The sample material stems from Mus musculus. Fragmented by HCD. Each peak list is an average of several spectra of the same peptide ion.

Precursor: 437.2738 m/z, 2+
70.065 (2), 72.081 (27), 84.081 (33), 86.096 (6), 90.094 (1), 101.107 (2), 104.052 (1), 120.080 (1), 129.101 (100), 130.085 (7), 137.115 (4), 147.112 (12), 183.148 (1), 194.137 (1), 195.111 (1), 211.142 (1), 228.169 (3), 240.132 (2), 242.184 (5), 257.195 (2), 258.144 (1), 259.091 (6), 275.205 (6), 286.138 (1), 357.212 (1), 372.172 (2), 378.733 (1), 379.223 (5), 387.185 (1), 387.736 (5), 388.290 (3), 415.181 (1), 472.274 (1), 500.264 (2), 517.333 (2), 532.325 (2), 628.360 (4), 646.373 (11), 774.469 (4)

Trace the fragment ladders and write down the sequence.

In neutral form, the 2+ precursor at m/z 437.2738 has a mass of 872.533 Da.

y series | from C-terminus | start H2O + H+ (19.018):
y1 147.112: +128.094 = K
y2 275.205: +128.093 = K
y3 388.290: +113.085 = L/I
y4 517.333: +129.043 = E
y5 646.373: +129.040 = E
y6 774.469: +128.096 = K
Subtract the last y ion from the whole peptide (MH+): 99.07 = V

b series read N-terminus first; origin at a proton (1.007):
b2 228.169: +227.162 = a gap, perhaps K + V
b3 357.212: +129.043 = E

The matched sequence, VKEEIKK, has a theoretical mass of 872.533 Da. The mass differences alone cannot distinguish L from I.

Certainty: confident, 99%
Marked peaks: {"V immonium": 72.08, "K-NH3 immonium": 84.08, "L/I immonium": 86.10, "K immonium": 101.11, "y1-H2O": 129.10, "y1-NH3": 130.09, "y1": 147.11, "b2-NH3": 211.14, "b2": 228.17, "y2-H2O": 257.20, "y2": 275.21, "b3": 357.21, "internal-EEI": 372.17, "y6-H2O 2+": 378.73, "y6-NH3 2+": 379.22, "internal-KEE": 387.19, "y6 2+": 387.74, "y3": 388.29, "internal-KEEI": 500.26, "y4": 517.33, "y5-H2O": 628.36, "y5": 646.37, "y6": 774.47}